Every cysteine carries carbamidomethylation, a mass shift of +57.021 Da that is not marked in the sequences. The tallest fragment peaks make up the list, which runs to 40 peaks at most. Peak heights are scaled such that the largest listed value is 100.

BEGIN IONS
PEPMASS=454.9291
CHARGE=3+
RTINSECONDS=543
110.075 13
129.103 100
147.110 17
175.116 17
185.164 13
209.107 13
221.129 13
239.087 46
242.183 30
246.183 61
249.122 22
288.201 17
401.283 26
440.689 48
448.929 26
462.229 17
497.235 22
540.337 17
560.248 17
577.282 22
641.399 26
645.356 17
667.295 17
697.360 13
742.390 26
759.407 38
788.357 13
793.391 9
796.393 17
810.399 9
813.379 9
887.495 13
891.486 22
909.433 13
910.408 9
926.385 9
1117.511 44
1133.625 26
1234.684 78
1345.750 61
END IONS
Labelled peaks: 175.116 [y1+]; 288.201 [y2+]; 401.283 [y3+]; 645.356 [y5+]; 759.407 [y6+]; 887.495 [y7+]; 1133.625 [y9+]; 1234.684 [y10+]; 448.929 [parent-H2O+++]
Top candidate: KTFVKNDEIIR [99%]
PTMs: none
Precursor error: -0.9 ppm
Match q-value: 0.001

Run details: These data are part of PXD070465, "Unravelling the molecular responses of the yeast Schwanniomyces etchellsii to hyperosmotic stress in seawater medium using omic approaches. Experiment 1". Sample details: organism: Schwanniomyces etchellsii; strain: CECT 11406; material: yeast cells. The protein sample was treated with trypsin for digestion. The data come from TripleTOF 6600+.